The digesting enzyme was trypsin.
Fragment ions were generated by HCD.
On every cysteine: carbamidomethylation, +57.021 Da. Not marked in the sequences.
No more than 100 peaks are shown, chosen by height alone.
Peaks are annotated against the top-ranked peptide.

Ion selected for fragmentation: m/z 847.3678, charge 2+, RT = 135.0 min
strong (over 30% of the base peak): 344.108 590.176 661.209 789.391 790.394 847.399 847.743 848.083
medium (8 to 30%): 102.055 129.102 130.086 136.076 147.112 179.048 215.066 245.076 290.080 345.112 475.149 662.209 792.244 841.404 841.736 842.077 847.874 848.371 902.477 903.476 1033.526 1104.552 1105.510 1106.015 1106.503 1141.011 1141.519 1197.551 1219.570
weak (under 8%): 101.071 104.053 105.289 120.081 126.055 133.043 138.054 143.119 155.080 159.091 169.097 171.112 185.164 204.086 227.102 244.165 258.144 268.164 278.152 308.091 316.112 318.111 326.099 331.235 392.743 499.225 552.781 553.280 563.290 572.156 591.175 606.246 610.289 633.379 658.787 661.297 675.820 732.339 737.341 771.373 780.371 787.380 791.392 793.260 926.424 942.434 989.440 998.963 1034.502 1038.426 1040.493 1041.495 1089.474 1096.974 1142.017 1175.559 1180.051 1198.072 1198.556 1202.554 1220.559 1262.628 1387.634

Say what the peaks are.
102.055 -> E immonium | 104.053 -> M immonium | 129.102 -> y1-H2O | 130.086 -> y1-NH3 | 147.112 -> y1 | 215.066 -> b2 | 227.102 -> int. PE | 245.076 -> int. DE | 278.152 -> y2 | 316.112 -> a3 | 318.111 -> int. MDA | 326.099 -> b3-H2O | 344.108 -> b3 | 345.112 -> b3 isotope | 475.149 -> b4 | 552.781 -> y9++ | 563.290 -> y4 | 572.156 -> b5-H2O | 590.176 -> b5 | 591.175 -> b5 isotope | 610.289 -> y10++ | 661.209 -> b6 | 662.209 -> b6 isotope | 675.820 -> y11++ | 771.373 -> y6-H2O | 789.391 -> y6 | 790.394 -> y6 isotope | 791.392 -> y6 2nd isotope | 792.244 -> b7 | 902.477 -> y7 | 903.476 -> y7 isotope | 1033.526 -> y8 | 1104.552 -> y9 | 1202.554 -> y10-NH3 | 1219.570 -> y10

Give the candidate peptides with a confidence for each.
{"[Acetyl]-GDEMDAMIPEREMK": "secure"}